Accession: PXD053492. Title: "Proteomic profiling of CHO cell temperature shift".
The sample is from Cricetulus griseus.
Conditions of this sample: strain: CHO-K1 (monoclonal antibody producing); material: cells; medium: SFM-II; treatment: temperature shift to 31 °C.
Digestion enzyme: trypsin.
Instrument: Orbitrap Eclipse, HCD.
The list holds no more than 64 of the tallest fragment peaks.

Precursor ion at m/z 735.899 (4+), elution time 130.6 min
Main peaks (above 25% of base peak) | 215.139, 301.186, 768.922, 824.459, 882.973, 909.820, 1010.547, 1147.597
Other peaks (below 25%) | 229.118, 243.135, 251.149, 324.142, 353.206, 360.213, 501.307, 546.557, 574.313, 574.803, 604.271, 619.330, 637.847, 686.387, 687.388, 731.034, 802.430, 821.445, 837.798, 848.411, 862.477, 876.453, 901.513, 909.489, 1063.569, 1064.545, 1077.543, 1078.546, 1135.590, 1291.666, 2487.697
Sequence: TLTDLKLDYLDLYLIHWPQGLQPGK (0.90)
Modified residues: none; Elemental formula: C139H214N32O38; Monoisotopic mass: 2939.5797 Da; Intensity explained: 62%; Bonds covered: 11 of 24; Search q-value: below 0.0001; Protein match: Aldose reductase-related protein 2 (AKR1B8, O08782); Protein's organism: Cricetulus griseus; Measured neutral mass: 2939.567 Da; Residues whose order the peaks leave open: T1-L2, T3-L7, D8-Y9, P18-Q22, P23-K25
Fragment matches: y3 = 301.186, y8 = 824.459, y23^3+ isotope = 909.820, b2 = 215.139, y9 = 1010.547, y15^2+ = 882.973, y10 = 1147.597, y13^2+ = 768.922, internal DL = 229.118, y23^3+ = 909.489, y18^2+ = 1078.546, b9 = 1063.569, y12^2+ = 687.388, y10^2+ = 574.313, internal IH = 251.149, b11 = 1291.666